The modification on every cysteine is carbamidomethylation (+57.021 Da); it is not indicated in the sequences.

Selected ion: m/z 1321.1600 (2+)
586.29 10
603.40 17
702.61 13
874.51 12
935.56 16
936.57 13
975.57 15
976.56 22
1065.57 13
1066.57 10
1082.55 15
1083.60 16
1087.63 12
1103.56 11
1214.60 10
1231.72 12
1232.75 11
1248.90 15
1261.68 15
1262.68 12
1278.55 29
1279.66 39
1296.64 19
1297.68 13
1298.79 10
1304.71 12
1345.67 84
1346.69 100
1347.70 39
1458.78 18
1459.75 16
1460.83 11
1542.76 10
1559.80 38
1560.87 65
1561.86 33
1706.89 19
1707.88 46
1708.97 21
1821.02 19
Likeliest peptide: SNYDITQLFTINQQTGDVQTNIK (high)
Monoisotopic mass: 2640.3031 Da
Protein: Cadherin domain-containing protein (A0A8W8LX26)
Position in protein: 870-892
Protein's organism: Magallana gigas
Interpreted peaks: 603.40 y5; 702.61 y6 +V; 874.51 y8 +GD; 975.57 y9 +T; 1103.56 y10 +Q; 1231.72 y11 +Q; 1345.67 y12 +N; 1458.78 y13 +I; 1559.80 y14 +T; 1706.89 y15 +F; 935.56 b8; 1082.55 b9 +F; 1296.64 b11 +TI; 586.29 y5-NH3; 1214.60 y11-NH3; 1542.76 y14-NH3; 1065.57 b9-NH3; 1279.66 b11-NH3; 1066.57 b9-NH3 13C; 1232.75 y11 13C; 1297.68 b11 13C; 1459.75 y13 13C

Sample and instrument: This sample is of Magallana gigas origin. For digestion, trypsin was used. Fragment m/z values are accurate only to about 0.5.